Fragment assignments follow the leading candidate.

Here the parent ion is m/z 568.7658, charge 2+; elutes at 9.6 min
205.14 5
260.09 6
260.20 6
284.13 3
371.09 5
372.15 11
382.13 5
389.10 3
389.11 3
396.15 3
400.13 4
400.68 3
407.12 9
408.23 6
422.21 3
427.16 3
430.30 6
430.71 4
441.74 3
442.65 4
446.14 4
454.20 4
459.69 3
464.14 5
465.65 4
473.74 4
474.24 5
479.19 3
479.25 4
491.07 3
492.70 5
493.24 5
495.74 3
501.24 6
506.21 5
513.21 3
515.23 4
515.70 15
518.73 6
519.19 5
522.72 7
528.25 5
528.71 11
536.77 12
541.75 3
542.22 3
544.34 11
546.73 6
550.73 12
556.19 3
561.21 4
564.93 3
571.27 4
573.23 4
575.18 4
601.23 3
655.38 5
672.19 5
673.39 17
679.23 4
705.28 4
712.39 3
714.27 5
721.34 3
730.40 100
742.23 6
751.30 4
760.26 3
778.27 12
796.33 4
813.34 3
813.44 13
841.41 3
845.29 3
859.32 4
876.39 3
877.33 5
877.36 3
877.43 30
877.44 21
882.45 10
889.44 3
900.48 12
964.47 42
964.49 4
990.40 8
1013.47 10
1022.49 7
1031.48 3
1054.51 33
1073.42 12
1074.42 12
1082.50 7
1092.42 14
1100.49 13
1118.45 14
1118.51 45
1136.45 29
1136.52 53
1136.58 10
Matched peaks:
m/z 730.40: y7
m/z 1136.52: parent
m/z 964.47: y9
m/z 877.44: y8
m/z 673.39: y6
m/z 813.44: y8-CH4SO
m/z 900.48: y9-CH4SO
m/z 778.27: b8
m/z 536.77: parent-CH4SO(2+)
m/z 544.34: y5
m/z 407.12: b4
m/z 260.20: y2
m/z 260.09: b3
m/z 430.30: y4
m/z 655.38: y6-H2O
m/z 877.33: b9
m/z 464.14: b5
m/z 714.27: b8-CH4SO
m/z 474.24: y9-NH3(2+)
m/z 859.32: b9-H2O
m/z 473.74: y9-H2O(2+)
m/z 575.18: b6-H2O
m/z 446.14: b5-H2O
m/z 430.71: y8-NH3(2+)
m/z 760.26: b8-H2O
m/z 813.34: b9-CH4SO
m/z 389.11: b4-H2O
m/z 712.39: y7-H2O
Best candidate: DGSM[Oxidation]GENAVLK [0.99]
Formula: C45H77N13O19S; Monoisotopic mass: 1135.5179 Da; Precursor error: -0.8 ppm; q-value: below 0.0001; Protein: 2,3-bisphosphoglycerate-independent phosphoglycerate mutase (gpmI, B2UMU5); Organism: Akkermansia muciniphila; Observed mass: 1135.517 Da; Order not fixed by the main ion series: D1-G2, L10-K11

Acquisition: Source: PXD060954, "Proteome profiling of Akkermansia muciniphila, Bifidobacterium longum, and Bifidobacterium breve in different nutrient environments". The sample material stems from Akkermansia muciniphila ATCC BAA-835. Recorded for this sample: strain: ATCC BAA-835; treatment: monoculture; medium: BHI base medium; material: cell pellet; time: 24 h. Digested with trypsin. Instrument of acquisition: timsTOF Pro.